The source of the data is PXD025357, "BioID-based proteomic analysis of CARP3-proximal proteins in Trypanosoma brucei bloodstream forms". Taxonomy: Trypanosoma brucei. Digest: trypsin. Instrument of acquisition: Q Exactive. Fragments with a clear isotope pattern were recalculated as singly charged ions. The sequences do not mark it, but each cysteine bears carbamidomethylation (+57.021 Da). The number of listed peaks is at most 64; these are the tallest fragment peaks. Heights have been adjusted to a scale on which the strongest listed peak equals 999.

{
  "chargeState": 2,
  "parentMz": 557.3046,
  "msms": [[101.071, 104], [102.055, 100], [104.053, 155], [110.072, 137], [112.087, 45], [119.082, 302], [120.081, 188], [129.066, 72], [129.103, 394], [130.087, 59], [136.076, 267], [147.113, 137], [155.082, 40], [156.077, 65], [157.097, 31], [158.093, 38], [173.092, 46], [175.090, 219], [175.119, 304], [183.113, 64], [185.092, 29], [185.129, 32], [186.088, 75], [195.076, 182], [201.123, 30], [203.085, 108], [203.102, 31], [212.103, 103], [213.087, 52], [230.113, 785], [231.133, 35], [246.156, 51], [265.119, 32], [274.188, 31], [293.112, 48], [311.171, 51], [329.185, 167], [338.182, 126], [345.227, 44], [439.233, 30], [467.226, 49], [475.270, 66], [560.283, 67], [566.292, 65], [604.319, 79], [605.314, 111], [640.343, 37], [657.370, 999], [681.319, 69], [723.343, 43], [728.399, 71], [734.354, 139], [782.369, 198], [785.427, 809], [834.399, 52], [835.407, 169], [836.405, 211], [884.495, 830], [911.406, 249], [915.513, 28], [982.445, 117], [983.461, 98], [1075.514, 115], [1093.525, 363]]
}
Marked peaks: 175.119 = y1 +R | 657.370 = y7 | 728.399 = y8 +A | 785.427 = y9 +G | 884.495 = y10 +V | 230.113 = b2 +TQ | 329.185 = b3 +V | 158.093 = y1-NH3 | 640.343 = y7-NH3 | 212.103 = b2-H2O | 213.087 = b2-NH3 | 311.171 = b3-H2O | 439.233 = b5-H2O | 681.319 = b8-NH3 | 129.066 = internal-GA | 129.103 = internal-VG-CO | 155.082 = internal-PG | 157.097 = internal-VG | 183.113 = internal-SL-H2O | 185.129 = internal-LA | 201.123 = internal-SL | 101.071 = imm(Q) | 112.087 = imm(R-NH3)
Candidates:
1. TQVGAPGSLAGR (90%)
Modified residues: none
Error: +0.7 ppm
Backbone bonds with an ion: 5 of 11
Source protein: Eukaryotic translation initiation factor 4E, putative (Tb11.01.3630, Q383A4)
Location: 417-428
Measured neutral mass: 1112.595 Da
Order not fixed by the main ion series: T1-Q2, P6-G11